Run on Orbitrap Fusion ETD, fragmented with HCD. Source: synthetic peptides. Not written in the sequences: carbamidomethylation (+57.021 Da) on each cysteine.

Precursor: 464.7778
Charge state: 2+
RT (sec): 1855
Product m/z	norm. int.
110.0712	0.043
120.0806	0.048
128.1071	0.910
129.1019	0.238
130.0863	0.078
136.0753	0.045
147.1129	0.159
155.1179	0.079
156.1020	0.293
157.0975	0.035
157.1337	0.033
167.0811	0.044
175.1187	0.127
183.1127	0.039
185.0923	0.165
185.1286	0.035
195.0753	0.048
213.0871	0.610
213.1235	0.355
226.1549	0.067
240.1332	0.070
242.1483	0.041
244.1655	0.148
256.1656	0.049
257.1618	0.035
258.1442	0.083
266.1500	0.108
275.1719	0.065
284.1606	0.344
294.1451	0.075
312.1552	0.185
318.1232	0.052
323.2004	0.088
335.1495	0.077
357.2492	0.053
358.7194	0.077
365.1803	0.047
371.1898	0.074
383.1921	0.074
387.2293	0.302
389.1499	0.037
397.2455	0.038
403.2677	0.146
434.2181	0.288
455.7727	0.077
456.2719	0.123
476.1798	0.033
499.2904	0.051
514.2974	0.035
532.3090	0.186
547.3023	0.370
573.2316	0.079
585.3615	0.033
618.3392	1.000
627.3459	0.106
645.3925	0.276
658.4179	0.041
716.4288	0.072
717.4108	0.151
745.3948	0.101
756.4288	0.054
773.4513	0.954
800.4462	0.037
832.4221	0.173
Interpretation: (+42.01)-IGALEKQK (confidence 80%)
Fragment annotation: 128.1071: a_1 | 129.1019: y_1-H2O | 130.0863: y_1-NH3 | 147.1129: y_1 | 156.1020: b_1 | 185.1286: a_2 | 213.1235: b_2 | 242.1483: internal GAL | 256.1656: a_3 | 257.1618: y_2-H2O | 258.1442: y_2-NH3 | 266.1500: b_3-H2O | 275.1719: y_2 | 284.1606: b_3 | 323.2004: y_5++ | 358.7194: y_6++ | 371.1898: internal GALE | 387.2293: y_7++ | 397.2455: b_4 | 403.2677: y_3 | 455.7727: precursor-H2O++ | 499.2904: internal LEKQ | 514.2974: y_4-H2O | 532.3090: y_4 | 645.3925: y_5 | 716.4288: y_6 | 756.4288: y_7-NH3 | 773.4513: y_7